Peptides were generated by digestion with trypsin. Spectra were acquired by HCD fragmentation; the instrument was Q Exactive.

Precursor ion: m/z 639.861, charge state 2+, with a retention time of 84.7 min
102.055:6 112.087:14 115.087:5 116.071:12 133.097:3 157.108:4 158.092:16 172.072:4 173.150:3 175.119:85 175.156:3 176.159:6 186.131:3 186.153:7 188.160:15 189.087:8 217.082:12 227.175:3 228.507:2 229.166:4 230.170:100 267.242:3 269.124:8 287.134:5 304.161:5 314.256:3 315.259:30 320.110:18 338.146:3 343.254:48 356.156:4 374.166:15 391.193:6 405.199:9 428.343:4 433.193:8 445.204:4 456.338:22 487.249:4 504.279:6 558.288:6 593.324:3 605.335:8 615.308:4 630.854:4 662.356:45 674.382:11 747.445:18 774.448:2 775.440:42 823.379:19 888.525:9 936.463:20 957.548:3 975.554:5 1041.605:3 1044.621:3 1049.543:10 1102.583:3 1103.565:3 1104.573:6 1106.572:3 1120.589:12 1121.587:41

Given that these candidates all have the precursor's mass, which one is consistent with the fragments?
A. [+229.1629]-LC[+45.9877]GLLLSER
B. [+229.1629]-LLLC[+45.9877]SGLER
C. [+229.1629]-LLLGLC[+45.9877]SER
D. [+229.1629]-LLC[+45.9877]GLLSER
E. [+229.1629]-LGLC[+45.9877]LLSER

D - [+229.1629]-LLC[+45.9877]GLLSER.

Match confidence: confident, 99%
Fragment annotation:
- 102.055: imm. E
- 112.087: imm. R-NH3
- 157.108: y_1-H2O
- 158.092: y_1-NH3
- 175.119: y_1
- 189.087: internal SE-CO
- 217.082: internal SE
- 227.175: internal LL
- 230.170: intact tag
- 287.134: y_2-NH3
- 304.161: y_2
- 315.259: a_1
- 320.110: internal LC[+45.9877]G
- 343.254: b_1
- 374.166: y_3-NH3
- 391.193: y_3
- 428.343: a_2
- 433.193: internal LC[+45.9877]GL
- 456.338: b_2
- 487.249: y_4-NH3
- 504.279: y_4
- 605.335: b_3
- 630.854: precursor-H2O^2
- 662.356: b_4
- 674.382: y_6
- 747.445: a_5
- 775.440: b_5
- 823.379: y_7
- 888.525: b_6
- 936.463: y_8
- 957.548: b_7-H2O
- 975.554: b_7